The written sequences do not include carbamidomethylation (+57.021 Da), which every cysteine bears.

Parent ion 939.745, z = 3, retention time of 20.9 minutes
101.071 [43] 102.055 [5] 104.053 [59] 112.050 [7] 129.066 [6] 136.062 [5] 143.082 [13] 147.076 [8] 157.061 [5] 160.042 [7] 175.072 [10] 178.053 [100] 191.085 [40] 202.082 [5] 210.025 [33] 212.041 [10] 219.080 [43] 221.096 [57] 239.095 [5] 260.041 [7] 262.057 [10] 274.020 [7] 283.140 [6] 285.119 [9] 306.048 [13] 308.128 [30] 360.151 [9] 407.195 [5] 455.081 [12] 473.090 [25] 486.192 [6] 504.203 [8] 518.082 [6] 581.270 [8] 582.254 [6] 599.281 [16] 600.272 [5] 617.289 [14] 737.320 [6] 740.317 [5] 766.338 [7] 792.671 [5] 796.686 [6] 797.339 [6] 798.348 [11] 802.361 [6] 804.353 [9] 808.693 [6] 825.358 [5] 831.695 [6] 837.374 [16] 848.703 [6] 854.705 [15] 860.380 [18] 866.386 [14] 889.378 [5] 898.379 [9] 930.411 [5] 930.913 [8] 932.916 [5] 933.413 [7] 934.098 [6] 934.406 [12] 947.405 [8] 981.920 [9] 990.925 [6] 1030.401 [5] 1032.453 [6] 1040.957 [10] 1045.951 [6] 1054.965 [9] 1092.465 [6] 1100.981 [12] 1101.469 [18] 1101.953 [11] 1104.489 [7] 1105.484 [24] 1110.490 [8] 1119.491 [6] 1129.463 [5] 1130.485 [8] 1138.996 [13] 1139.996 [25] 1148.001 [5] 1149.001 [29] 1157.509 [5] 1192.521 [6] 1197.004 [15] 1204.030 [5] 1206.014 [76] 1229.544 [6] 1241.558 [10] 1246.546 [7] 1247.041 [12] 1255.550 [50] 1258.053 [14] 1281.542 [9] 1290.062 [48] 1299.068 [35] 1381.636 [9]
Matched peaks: y2 at 221.096, y3 at 308.128, y4 at 407.195, y7 at 737.320, y20²⁺ at 1100.981, y21²⁺ at 1157.509, y23²⁺ at 1229.544, y24²⁺ at 1258.053, b2 at 175.072, b4 at 360.151, b6 at 504.203, b7 at 617.289, b10 at 930.411, b14 at 1381.636, b18²⁺ at 932.916, b20²⁺ at 1040.957, b21²⁺ at 1105.484, b22²⁺ at 1149.001, b23²⁺ at 1206.014, b24²⁺ at 1255.550, b25²⁺ at 1299.068, y20-NH3²⁺ at 1092.465, y22-NH3²⁺ at 1192.521, b2-H2O at 157.061, b3-H2O at 285.119, b6-H2O at 486.192, b7-H2O at 599.281, b7-NH3 at 600.272, b20-NH3²⁺ at 1032.453, b22-H2O²⁺ at 1139.996, b23-H2O²⁺ at 1197.004, b24-H2O²⁺ at 1246.546, b24-NH3²⁺ at 1247.041, b25-H2O²⁺ at 1290.062, a2 at 147.076, int SM-CO at 191.085, int SN at 202.082, int SM at 219.080, Imm-Q at 101.071, Imm-E at 102.055, Imm-M at 104.053, b18²⁺ iso1 at 933.413
Top hit: SSQGGSLPSEEKGHPQEESEESNVSMA
Confidence: very strong, 99%
PTMs: none
Calculated monoisotopic mass: 2816.2043 Da
Share of listed intensity explained: 56%
Cleavages seen: 14 of 26
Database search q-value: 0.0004
Protein: Secretogranin-1 (CHGB, P05060)
Order not shown by the fragments: G5-S6, P8-E10, E11-H14, P15-E18, S19-E20, M26-A27

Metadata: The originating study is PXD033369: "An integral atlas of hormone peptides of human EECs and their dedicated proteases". The sample is from Homo sapiens. Protease: trypsin. The instrument used was Orbitrap Exploris 480.